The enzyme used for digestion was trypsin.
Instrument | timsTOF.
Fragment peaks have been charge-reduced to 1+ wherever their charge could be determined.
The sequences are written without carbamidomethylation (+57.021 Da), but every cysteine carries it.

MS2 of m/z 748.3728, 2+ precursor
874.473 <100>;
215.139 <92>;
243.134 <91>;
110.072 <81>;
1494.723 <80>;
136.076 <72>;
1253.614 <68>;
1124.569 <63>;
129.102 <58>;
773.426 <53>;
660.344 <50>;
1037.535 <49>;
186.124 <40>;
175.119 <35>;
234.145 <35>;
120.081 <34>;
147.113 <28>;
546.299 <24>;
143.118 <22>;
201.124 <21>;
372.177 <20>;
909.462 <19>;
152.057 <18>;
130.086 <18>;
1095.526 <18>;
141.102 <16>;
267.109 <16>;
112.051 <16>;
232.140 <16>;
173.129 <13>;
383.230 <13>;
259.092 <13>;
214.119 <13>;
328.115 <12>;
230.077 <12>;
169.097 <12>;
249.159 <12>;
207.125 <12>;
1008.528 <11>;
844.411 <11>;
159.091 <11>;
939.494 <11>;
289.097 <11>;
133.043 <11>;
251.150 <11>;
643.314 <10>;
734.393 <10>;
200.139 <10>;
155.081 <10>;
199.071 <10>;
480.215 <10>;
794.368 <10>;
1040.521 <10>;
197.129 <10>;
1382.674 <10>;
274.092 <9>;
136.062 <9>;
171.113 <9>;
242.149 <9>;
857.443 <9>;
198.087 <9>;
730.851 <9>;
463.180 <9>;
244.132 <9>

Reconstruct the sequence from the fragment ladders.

The precursor at m/z 748.3728, charge 2+, has a neutral mass of 1494.731 Da.

y series | from C-terminus | start H2O + H+ (19.018):
y1 175.119: +156.101 = R
y2 232.140: +57.021 = G
y? 546.299: +314.159 = perhaps K + W (order unknown)
y? 660.344: +114.045 = N
y? 773.426: +113.082 = L/I
y? 874.473: +101.047 = T
y? 1037.535: +163.062 = Y
y? 1124.569: +87.034 = S
y? 1253.614: +129.045 = E
Last y ion to whole peptide (MH+): 242.12 = perhaps E + L/I, or K + N (order unknown)

b series, N-terminal end first, starting from the mass of a proton (1.007):
b2 243.134: +242.127 = perhaps E + L/I, or K + N (order unknown)
b3 372.177: +129.043 = E

So far the sequence reads <gap 242.127>ESYTLN<gap 314.159>GR, with masses in place of the unread parts. L stands for leucine or isoleucine, which have the same mass.

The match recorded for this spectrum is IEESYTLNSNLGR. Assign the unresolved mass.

242.127 = IE (calculated 242.127)
314.159 = SNL (calculated 314.159)
Its calculated mass is 1494.731 Da, and the precursor gives 1494.731.

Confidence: firm
Peak identities: 136.076 (immonium Y) | 143.118 (int(LG-CO)) | 171.113 (int(LG)) | 175.119 (y1) | 215.139 (a2) | 232.140 (y2) | 243.134 (b2) | 259.092 (int(EE)) | 372.177 (b3) | 546.299 (y5) | 643.314 (y6-NH3) | 660.344 (y6) | 773.426 (y7) | 857.443 (y8-NH3) | 874.473 (y8) | 1037.535 (y9) | 1124.569 (y10) | 1253.614 (y11)